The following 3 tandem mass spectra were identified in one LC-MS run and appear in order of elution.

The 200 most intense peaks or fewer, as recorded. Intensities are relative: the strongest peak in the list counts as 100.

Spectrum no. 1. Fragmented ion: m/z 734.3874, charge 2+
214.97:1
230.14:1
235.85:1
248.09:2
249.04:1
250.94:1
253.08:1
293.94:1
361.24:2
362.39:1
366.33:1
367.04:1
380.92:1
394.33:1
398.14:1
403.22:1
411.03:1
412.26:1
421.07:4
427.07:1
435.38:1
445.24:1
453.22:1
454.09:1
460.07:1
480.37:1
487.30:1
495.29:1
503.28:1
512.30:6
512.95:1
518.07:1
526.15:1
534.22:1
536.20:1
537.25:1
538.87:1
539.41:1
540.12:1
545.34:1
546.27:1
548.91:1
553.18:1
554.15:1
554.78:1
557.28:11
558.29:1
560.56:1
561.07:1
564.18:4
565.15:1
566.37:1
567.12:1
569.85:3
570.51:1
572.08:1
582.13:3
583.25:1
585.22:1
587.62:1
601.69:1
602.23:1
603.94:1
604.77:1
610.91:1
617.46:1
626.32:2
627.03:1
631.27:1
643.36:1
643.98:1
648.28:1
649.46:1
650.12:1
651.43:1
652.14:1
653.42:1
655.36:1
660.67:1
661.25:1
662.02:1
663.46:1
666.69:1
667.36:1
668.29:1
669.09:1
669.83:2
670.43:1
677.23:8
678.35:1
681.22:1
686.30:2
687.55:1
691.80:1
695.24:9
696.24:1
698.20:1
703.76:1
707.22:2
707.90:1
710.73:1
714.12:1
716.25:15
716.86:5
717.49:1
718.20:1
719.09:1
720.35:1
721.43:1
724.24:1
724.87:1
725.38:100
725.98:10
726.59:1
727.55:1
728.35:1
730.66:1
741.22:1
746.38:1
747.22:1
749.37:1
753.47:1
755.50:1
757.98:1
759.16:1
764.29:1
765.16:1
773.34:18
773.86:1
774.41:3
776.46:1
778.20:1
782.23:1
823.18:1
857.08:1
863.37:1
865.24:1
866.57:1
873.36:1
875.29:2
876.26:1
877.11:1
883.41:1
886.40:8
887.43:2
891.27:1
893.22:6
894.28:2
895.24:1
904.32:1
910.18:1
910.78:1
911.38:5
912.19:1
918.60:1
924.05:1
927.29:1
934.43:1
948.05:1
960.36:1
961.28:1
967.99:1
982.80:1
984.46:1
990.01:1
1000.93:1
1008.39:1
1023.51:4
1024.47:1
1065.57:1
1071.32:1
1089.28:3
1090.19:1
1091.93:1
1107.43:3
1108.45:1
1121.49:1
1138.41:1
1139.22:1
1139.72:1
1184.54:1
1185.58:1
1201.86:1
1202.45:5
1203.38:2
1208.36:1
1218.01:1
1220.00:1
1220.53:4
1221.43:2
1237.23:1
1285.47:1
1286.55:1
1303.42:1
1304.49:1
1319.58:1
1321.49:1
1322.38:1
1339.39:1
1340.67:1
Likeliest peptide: ESIDHISEPVITK (99%)
What each peak is:
248.09,y2 +TK
557.28,y5 +PVI
773.34,y7 +SE
886.40,y8 +I
1023.51,y9 +H
512.30,y9²⁺
569.85,y10²⁺ +D
626.32,y11²⁺ +I
669.83,y12²⁺ +S
582.13,b5
695.24,b6 +I
911.38,b8 +SE
1107.43,b10 +PV
1220.53,b11 +I
564.18,b5-H2O
677.23,b6-H2O
893.22,b8-H2O
1202.45,b11-H2O
725.38,prec-H2O²⁺
558.29,y5 13C
565.15,b5-H2O 13C
583.25,b5 13C
678.35,b6-H2O 13C
696.24,b6 13C
887.43,y8 13C
894.28,b8-H2O 13C
912.19,b8 13C
1024.47,y9 13C
1108.45,b10 13C
1203.38,b11-H2O 13C
1221.43,b11 13C

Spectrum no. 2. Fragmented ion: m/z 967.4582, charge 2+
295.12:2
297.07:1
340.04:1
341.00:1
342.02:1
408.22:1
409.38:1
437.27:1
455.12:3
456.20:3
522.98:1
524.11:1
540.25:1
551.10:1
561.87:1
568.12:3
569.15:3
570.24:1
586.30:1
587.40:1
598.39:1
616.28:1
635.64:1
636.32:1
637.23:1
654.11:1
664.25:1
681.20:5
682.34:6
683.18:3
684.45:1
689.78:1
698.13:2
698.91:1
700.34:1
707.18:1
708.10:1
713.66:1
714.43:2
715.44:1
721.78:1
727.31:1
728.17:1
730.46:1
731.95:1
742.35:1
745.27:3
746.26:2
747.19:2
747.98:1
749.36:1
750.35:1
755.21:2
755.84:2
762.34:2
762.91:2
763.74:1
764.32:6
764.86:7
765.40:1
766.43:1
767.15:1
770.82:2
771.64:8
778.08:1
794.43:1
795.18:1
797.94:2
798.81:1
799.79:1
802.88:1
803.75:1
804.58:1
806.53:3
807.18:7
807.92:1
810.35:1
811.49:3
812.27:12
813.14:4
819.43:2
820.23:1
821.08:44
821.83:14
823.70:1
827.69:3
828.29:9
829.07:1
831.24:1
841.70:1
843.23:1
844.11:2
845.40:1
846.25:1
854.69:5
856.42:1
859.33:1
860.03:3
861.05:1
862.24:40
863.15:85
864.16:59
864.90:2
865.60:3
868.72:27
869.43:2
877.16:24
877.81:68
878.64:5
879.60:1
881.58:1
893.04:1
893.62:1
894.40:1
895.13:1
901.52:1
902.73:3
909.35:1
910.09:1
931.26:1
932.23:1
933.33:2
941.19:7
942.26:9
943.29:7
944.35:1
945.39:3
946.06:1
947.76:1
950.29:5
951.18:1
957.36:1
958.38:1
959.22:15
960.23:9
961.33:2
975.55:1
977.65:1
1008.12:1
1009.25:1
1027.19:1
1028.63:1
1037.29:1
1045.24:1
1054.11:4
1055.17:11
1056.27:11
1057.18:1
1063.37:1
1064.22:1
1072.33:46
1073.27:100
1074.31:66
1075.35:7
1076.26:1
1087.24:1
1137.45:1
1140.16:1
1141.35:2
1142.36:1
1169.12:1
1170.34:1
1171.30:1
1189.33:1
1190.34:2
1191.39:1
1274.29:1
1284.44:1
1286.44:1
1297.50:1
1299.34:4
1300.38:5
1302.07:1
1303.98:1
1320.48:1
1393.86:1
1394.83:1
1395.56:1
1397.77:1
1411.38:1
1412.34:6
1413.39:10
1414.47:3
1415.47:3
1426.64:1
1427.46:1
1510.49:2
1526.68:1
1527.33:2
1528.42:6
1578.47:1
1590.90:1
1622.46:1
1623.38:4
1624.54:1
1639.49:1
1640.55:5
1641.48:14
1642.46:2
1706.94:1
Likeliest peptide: EHDSFEDVLPELDILY (99%)
What each peak is:
862.24,y7
902.73,y15²⁺
745.27,b6
860.03,b7 +D
959.22,b8 +V
1072.33,b9 +L
877.16,b15²⁺
747.19,y6-H2O
1056.27,y9-H2O
1300.38,y11-H2O
941.19,b8-H2O
1141.35,a10
746.26,b6 13C
861.05,b7 13C
960.23,b8 13C
1057.18,y9-H2O 13C

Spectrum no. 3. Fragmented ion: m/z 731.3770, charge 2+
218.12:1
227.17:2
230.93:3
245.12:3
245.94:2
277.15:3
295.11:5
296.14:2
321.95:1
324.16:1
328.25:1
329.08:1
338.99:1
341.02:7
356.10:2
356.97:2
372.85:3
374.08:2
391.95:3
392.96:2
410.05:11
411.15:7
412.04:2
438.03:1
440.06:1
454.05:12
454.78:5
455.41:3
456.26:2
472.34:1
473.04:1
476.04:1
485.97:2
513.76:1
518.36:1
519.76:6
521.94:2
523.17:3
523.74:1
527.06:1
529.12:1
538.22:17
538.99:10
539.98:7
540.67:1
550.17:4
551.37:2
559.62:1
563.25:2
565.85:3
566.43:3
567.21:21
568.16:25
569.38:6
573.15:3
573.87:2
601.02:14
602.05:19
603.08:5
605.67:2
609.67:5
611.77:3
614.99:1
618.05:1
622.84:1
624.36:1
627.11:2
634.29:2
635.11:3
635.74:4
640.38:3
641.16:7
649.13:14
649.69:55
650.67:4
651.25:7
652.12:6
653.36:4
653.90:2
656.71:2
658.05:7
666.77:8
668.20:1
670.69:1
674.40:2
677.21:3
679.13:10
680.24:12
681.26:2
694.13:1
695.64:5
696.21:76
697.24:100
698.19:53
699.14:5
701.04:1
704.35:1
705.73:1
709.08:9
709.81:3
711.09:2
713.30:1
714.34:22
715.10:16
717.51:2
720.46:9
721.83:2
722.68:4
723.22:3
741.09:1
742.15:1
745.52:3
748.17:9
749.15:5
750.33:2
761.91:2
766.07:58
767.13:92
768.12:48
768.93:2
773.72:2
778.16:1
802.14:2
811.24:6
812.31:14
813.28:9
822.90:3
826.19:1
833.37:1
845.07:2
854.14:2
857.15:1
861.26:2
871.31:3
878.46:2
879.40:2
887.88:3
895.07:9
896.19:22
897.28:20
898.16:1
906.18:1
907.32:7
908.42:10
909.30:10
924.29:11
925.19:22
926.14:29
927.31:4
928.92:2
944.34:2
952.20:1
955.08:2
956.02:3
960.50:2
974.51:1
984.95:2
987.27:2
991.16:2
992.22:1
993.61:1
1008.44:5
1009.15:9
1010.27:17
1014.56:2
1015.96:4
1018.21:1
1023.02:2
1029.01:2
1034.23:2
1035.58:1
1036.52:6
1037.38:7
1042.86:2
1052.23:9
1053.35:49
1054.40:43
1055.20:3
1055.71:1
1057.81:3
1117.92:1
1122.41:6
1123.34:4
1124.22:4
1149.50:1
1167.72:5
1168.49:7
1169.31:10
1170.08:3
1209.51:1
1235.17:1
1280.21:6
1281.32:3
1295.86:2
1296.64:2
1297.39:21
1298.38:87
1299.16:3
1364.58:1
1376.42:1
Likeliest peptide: ILNLLEDLQDEF (99%)
What each peak is:
295.11,y2 +EF
410.05,y3 +D
538.22,y4 +Q
651.25,y5 +L
766.07,y6 +D
895.07,y7 +E
1008.44,y8 +L
341.02,b3 +ILN
454.05,b4 +L
567.21,b5 +L
696.21,b6 +E
811.24,b7 +D
924.29,b8 +L
1052.23,b9 +Q
391.95,y3-H2O
748.17,y6-H2O
550.17,b5-NH3
679.13,b6-NH3
907.32,b8-NH3

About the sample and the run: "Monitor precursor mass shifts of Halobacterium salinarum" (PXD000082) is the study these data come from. Species in the dataset: Halobacterium salinarum and Homo sapiens. The sample: strain: NRC-1; material: gas vesicle-depleted cell lysate; medium: complex Halobacterium medium with trace metals (CM+). The proteins had been digested by trypsin. Setup: LTQ Orbitrap, CID. Fragment m/z values are accurate only to about 0.5.